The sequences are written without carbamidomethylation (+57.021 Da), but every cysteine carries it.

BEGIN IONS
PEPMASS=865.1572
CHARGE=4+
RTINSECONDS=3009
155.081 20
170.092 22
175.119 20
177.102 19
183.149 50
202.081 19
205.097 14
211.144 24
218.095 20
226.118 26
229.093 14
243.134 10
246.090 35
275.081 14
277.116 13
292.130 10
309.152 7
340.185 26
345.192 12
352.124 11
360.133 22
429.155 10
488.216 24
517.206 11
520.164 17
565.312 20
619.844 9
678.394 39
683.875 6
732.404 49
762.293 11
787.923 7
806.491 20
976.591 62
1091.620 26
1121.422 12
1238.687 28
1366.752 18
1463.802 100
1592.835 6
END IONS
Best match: NMNCIEMGGNPLENSGFEPGAFDGLKLNYLR (99%)
Chemical formula: C149H229N41O48S3; Theoretical neutral mass: 3456.5901 Da; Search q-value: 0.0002; Protein match: Biglycan (BGN, P21810); Residues: 184-214; Organism: Homo sapiens; Observed mass: 3456.600 Da; Residues whose order the peaks leave open: N1-M2, I5-E6, M7-N10, P11-F17, G20-A21, G24-L25, N28-L30
Peaks accounted for: 175.12 -> y1, 565.31 -> y4, 678.39 -> y5, 806.49 -> y6, 976.59 -> y8, 1091.62 -> y9, 1238.69 -> y10, 619.84 -> y10^2, 1366.75 -> y12, 683.88 -> y12^2, 1463.80 -> y13, 732.40 -> y13^2, 1592.84 -> y14, 246.09 -> b2, 360.13 -> b3, 520.16 -> b4, 762.29 -> b6, 1121.42 -> b10, 787.92 -> y14-H2O^2, 218.10 -> a2, 155.08 -> int. PG, 177.10 -> int. GF-CO, 183.15 -> int. PL-CO, 202.08 -> int. NS, 205.10 -> int. GF, 211.14 -> int. PL, 226.12 -> int. PGA, 229.09 -> int. GGN, 243.13 -> int. IE, 275.08 -> int. NC, 277.12 -> int. FE, 292.13 -> int. SGF, 340.19 -> int. PLE, 488.22 -> int. PGAFD, 517.21 -> int. NCIE

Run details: Organism of origin: Homo sapiens. Enzyme used for proteolysis: trypsin. The spectra come from Q Exactive, and fragmentation was by HCD.